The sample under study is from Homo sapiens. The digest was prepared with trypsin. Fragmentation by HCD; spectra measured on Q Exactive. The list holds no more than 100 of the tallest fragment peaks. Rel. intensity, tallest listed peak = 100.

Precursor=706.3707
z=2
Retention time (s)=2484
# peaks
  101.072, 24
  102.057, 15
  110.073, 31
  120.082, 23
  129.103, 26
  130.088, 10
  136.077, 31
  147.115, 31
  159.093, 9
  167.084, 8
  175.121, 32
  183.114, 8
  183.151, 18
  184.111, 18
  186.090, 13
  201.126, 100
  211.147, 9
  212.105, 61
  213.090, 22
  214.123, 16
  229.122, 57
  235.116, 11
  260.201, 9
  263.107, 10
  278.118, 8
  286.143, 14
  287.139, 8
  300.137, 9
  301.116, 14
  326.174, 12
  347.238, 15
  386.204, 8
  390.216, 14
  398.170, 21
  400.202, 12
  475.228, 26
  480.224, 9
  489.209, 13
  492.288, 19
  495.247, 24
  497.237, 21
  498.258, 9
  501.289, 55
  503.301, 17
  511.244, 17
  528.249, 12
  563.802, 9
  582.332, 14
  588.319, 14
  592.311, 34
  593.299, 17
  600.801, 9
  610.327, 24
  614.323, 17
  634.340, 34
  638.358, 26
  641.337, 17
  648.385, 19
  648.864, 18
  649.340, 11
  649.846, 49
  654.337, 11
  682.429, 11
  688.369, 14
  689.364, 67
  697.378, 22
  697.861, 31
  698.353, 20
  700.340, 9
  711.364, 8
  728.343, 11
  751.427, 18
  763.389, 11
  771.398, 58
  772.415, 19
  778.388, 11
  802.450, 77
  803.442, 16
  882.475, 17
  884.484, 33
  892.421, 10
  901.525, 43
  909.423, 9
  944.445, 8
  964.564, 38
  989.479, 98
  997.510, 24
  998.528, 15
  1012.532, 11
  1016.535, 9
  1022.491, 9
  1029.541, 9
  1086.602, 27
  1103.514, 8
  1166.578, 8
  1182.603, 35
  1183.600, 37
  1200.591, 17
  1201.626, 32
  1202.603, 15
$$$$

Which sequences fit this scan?
DIGNQLHMLTNR
Confidence: confident, 99%

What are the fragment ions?
immonium Q at 101.072 | immonium H at 110.073 | y1 at 175.121 | a2 at 201.126 | b2 at 229.122 | b3 at 286.143 | y6++ at 386.204 | y3 at 390.216 | y8-NH3++ at 498.258 | y4 at 503.301 | b5 at 528.249 | y9++ at 563.802 | y10++ at 592.311 | y5 at 634.340 | b6 at 641.337 | y11++ at 648.864 | prec-NH3++ at 697.861 | y6 at 771.398 | b7 at 778.388 | y7 at 884.484 | b8-NH3 at 892.421 | b8 at 909.423 | y8 at 1012.532 | b9 at 1022.491 | y10-NH3 at 1166.578 | y10 at 1183.600

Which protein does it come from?
Transformation/transcription domain-associated protein (TRRAP, Q9Y4A5), residues 2583 to 2594.

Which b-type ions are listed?
b2, b3, b5, b6, b7, b8 and b9.

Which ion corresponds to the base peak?
The m/z 201.126 peak is a2, meaning the first 2 residues (DI), charge 1+, minus CO.

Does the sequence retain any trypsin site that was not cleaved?
None present.